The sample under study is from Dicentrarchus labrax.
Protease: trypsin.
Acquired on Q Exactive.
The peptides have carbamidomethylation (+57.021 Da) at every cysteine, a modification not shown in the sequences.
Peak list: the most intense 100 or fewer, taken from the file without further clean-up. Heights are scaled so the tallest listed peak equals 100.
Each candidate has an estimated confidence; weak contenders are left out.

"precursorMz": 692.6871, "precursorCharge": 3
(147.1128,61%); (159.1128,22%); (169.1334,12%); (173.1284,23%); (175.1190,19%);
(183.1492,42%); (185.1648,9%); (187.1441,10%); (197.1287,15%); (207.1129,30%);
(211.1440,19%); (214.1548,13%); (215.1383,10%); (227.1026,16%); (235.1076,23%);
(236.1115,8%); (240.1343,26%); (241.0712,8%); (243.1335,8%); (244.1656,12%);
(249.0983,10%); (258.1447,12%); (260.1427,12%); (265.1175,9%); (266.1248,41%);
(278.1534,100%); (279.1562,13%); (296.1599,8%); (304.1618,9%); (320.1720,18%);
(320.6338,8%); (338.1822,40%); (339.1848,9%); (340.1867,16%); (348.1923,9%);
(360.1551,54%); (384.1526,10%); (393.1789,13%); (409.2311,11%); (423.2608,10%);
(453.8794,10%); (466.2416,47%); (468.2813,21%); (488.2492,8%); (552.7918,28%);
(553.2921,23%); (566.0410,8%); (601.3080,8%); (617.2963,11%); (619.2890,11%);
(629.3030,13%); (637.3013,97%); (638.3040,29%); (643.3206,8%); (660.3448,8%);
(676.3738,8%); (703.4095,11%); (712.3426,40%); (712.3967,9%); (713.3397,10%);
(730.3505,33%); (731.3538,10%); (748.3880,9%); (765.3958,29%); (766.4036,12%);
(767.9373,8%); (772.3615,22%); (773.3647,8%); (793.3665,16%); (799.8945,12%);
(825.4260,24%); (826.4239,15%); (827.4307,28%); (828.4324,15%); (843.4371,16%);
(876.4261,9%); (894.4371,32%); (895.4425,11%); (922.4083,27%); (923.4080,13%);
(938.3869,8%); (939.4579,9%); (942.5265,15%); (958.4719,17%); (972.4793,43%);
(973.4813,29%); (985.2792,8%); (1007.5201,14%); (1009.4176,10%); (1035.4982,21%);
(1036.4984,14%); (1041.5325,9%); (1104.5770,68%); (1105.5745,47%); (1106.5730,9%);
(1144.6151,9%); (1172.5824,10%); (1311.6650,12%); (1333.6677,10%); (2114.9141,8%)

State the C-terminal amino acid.
K, lysine.

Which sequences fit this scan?
SLHQYTLEPLEKPFDMK
Probability: 99%

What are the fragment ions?
147.1128	y1
173.1284	a2
183.1492	int. PL-CO
187.1441	int. TL-CO
197.1287	int. TL-H2O
211.1440	int. PL
215.1383	int. TL
227.1026	int. EP
240.1343	int. EK-H2O
243.1335	int. LE
258.1447	int. EK
260.1427	y2-H2O
265.1175	int. YT
266.1248	int. HQ
278.1534	y2
279.1562	y2 iso1
320.1720	b3-H2O
338.1822	b3
339.1848	b3 iso1
340.1867	int. LEP
360.1551	int. PFD
393.1789	y3
466.2416	b4
468.2813	int. PLEK
488.2492	int. KPFD
552.7918	y9(2+)
553.2921	y9(2+) iso1
601.3080	a5
619.2890	y5-H2O
629.3030	b5
637.3013	y5
638.3040	y5 iso1
712.3426	b6-H2O
713.3397	b6-H2O iso1
730.3505	b6
731.3538	b6 iso1
765.3958	y6
766.4036	y6 iso1
825.4260	b7-H2O
826.4239	b7-H2O iso1
843.4371	b7
876.4261	y7-H2O
894.4371	y7
895.4425	y7 iso1
972.4793	b8
973.4813	b8 iso1
1007.5201	y8
1104.5770	y9
1105.5745	y9 iso1
1106.5730	y9 iso2
1311.6650	b11